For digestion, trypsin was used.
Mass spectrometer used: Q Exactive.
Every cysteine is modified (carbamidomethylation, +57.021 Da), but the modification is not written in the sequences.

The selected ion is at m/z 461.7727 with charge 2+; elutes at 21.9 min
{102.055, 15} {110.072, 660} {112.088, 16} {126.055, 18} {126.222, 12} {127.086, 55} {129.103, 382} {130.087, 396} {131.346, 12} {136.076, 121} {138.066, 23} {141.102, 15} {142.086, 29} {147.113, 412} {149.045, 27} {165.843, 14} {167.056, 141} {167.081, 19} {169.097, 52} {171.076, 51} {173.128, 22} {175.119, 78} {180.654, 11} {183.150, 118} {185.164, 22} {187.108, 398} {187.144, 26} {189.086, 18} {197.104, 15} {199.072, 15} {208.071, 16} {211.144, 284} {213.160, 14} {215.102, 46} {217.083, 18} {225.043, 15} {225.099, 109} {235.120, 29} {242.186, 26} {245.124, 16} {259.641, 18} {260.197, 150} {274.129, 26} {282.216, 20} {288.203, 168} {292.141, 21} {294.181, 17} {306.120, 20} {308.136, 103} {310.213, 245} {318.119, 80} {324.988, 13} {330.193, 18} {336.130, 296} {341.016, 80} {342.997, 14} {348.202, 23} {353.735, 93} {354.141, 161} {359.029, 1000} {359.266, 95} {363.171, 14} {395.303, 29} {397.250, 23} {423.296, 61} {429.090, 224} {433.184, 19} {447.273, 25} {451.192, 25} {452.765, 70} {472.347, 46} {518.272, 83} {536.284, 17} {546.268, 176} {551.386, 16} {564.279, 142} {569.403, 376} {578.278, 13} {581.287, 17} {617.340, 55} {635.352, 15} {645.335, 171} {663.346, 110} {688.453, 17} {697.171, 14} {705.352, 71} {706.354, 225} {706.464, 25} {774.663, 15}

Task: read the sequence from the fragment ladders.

Precursor at m/z 461.7727 and 2+, hence neutral mass 921.531 Da.

y series, read from the C-terminus, starting from water plus a proton (19.018):
y1 147.113: +128.095 = K
y2 260.197: +113.084 = L/I
y3 359.266: +99.069 = V
y4 472.347: +113.081 = L/I
y5 569.403: +97.056 = P
y6 706.464: +137.061 = H
From the last y ion to the intact peptide (MH+): 216.07 = maybe D + T, or E + S; order not shown

Stepping through the b ions from the N-terminus, beginning from a proton (1.007):
b2 217.083: +216.076 = maybe D + T, or E + S; order not shown
b3 354.141: +137.058 = H
b4 451.192: +97.051 = P
b5 564.279: +113.087 = L/I
b6 663.346: +99.067 = V
MH+ - H2O - last b ion: 241.18 = maybe K + L/I; order not shown

So far the sequence reads [216.076 Da]HPLVLK, with masses in place of the unread parts. L stands for leucine or isoleucine, which have the same mass.

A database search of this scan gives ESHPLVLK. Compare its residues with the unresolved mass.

The gap of 216.076 is ES, calculated 216.075.
Its calculated mass is 921.528 Da, and the precursor gives 921.531.

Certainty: 0.99
Labelled peaks: a1+ = 102.055 | Imm-H = 110.072 | y1-H2O+ = 129.103 | y1-NH3+ = 130.087 | y1+ = 147.113 | int PL-CO = 183.150 | int LV-CO = 185.164 | a2+ = 189.086 | int SH-CO = 197.104 | b2-H2O+ = 199.072 | int PL = 211.144 | int LV = 213.160 | b2+ = 217.083 | int SH = 225.099 | int HP = 235.120 | y2-H2O+ = 242.186 | y2+ = 260.197 | int PLV = 310.213 | b3-H2O+ = 336.130 | int HPL = 348.202 | y6++ = 353.735 | b3+ = 354.141 | y3+ = 359.266 | y7++ = 397.250 | int PLVL = 423.296 | b4-H2O+ = 433.184 | int HPLV = 447.273 | b4+ = 451.192 | prec-H2O++ = 452.765 | y4+ = 472.347 | a5+ = 536.284 | b5-H2O+ = 546.268 | b5+ = 564.279 | y5+ = 569.403 | a6+ = 635.352 | b6-H2O+ = 645.335 | b6+ = 663.346 | y6+ = 706.464